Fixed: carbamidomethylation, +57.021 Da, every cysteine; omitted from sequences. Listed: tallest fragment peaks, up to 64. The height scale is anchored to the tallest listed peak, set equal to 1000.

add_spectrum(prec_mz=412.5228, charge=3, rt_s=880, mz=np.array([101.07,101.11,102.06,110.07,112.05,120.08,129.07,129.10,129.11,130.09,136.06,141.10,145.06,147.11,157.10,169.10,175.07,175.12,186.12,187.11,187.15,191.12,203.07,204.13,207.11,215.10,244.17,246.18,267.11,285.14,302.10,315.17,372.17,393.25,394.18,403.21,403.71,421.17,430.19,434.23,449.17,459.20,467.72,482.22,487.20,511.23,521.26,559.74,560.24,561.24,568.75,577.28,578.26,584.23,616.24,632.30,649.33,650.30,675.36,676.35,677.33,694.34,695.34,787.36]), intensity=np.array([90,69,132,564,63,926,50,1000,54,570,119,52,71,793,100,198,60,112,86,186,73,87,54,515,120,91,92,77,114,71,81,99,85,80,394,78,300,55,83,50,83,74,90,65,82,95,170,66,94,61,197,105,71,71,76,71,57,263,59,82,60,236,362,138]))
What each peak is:
* 101.11 = immonium K
* 102.06 = immonium E
* 110.07 = immonium H
* 120.08 = immonium F
* 129.10 = y1-18
* 130.09 = y1-17
* 147.11 = y1
* 175.07 = int. DS-28
* 186.12 = y2-18
* 187.11 = a2
* 203.07 = int. DS
* 204.13 = y2
* 215.10 = b2
* 267.11 = int. HE
* 285.14 = int. FH
* 315.17 = y3-18
* 372.17 = int. SFH
* 394.18 = y7^2
* 434.23 = y4
* 459.20 = y8-17^2
* 467.72 = y8^2
* 487.20 = int. DSFH
* 511.23 = y9^2
* 521.26 = y5
* 559.74 = y10-18^2
* 560.24 = y10-17^2
* 568.75 = y10^2
* 650.30 = y6
* 787.36 = y7
Assignment: VDSFHESTEGK
Posterior probability: 0.99
Also possible: none found
Chemical formula: C52H78N14O21 | Calculated monoisotopic mass: 1234.5466 Da | Matched intensity: 67% | Backbone bonds with an ion: 9 of 10 | Protein match: U4/U6 small nuclear ribonucleoprotein Prp31 (PRPF31, Q8WWY3) | Organism: Homo sapiens | Order not shown by the fragments: T8-E9

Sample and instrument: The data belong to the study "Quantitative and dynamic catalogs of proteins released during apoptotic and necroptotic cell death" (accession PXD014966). The specimen is from Homo sapiens. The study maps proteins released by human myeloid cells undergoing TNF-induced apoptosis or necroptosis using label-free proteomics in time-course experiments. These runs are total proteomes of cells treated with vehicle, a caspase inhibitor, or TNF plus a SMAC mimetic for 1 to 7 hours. Enzyme used for proteolysis: trypsin. Note that fragmentation was by HCD.